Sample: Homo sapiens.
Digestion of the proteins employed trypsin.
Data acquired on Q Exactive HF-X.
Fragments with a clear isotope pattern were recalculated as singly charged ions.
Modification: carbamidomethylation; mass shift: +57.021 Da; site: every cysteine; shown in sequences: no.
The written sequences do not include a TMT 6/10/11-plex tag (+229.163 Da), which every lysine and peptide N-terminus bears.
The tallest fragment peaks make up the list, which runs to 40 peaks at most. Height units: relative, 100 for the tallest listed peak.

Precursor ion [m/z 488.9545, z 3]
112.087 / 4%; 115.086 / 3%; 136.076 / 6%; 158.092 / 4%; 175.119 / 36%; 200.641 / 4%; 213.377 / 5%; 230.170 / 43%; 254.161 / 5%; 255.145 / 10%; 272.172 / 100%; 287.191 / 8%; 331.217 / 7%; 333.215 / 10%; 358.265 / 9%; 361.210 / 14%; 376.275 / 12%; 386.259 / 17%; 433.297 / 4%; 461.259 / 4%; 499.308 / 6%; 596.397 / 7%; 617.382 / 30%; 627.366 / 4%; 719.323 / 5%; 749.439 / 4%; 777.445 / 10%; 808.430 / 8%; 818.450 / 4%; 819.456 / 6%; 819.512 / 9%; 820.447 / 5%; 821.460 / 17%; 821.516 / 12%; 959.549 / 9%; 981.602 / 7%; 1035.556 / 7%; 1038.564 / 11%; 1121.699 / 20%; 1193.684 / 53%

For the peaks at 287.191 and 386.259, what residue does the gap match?
The peaks are 99.068 apart, matching valine (V) with residue mass 99.068.

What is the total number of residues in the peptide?
Residue count: 11.

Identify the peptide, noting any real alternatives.
GVPLTQRPDPR (prob. 99%)

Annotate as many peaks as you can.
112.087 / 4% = imm(R-17); 115.086 / 3% = ?; 136.076 / 6% = ?; 158.092 / 4% = y1-17; 175.119 / 36% = y1; 200.641 / 4% = ?; 213.377 / 5% = ?; 230.170 / 43% = whole tag; 254.161 / 5% = y2-18; 255.145 / 10% = y2-17; 272.172 / 100% = y2; 287.191 / 8% = b1; 331.217 / 7% = ?; 333.215 / 10% = ?; 358.265 / 9% = a2; 361.210 / 14% = ?; 376.275 / 12% = ?; 386.259 / 17% = b2; 433.297 / 4% = ?; 461.259 / 4% = ?; 499.308 / 6% = ?; 596.397 / 7% = b4; 617.382 / 30% = ?; 627.366 / 4% = ?; 719.323 / 5% = ?; 749.439 / 4% = ?; 777.445 / 10% = ?; 808.430 / 8% = ?; 818.450 / 4% = ?; 819.456 / 6% = ?; 819.512 / 9% = ?; 820.447 / 5% = ?; 821.460 / 17% = ?; 821.516 / 12% = ?; 959.549 / 9% = ?; 981.602 / 7% = b7; 1035.556 / 7% = ?; 1038.564 / 11% = ?; 1121.699 / 20% = ?; 1193.684 / 53% = b9

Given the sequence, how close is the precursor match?
The deviation from the calculated m/z of 488.9543 is +0.4 ppm.

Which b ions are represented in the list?
b1, b2, b4, b7 and b9.

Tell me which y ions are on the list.
y1 and y2.

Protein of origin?
Plexin-B1 (PLXNB1, O43157), residues 1791 to 1801.